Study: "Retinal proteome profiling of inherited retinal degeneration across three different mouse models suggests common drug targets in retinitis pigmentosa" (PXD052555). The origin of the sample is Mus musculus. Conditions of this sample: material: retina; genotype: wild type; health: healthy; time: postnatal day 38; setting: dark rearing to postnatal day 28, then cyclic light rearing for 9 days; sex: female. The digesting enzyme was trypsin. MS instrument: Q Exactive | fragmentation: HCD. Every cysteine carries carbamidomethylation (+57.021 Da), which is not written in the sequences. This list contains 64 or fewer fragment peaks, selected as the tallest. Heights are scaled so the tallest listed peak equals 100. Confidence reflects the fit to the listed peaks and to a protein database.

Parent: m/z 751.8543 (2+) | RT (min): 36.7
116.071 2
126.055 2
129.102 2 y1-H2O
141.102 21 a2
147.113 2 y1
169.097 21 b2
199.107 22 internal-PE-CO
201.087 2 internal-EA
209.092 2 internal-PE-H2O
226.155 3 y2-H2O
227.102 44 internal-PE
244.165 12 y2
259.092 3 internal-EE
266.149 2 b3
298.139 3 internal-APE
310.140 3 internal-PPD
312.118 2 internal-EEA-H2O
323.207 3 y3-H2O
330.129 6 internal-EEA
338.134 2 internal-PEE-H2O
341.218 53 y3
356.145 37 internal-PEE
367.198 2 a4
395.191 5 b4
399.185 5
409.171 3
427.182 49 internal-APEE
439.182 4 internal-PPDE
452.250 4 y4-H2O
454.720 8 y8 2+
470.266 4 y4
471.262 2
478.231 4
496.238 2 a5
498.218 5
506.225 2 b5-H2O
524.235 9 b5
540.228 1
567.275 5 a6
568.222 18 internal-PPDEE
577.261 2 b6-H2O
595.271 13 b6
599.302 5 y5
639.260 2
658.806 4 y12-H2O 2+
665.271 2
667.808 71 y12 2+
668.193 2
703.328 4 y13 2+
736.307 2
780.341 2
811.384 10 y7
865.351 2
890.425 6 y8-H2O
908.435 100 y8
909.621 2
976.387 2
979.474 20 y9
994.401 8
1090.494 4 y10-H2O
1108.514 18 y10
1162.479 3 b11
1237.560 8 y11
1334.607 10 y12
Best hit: PAPEEAPPDEEPPK, 0.99
Theoretical neutral mass: 1501.6937 Da | Share of listed intensity explained: 93% | Backbone bonds with an ion: 12 of 13 | Protein: Rod outer segment membrane protein 1 (Rom1, P32958) | Residues the ladder does not order: P8-D9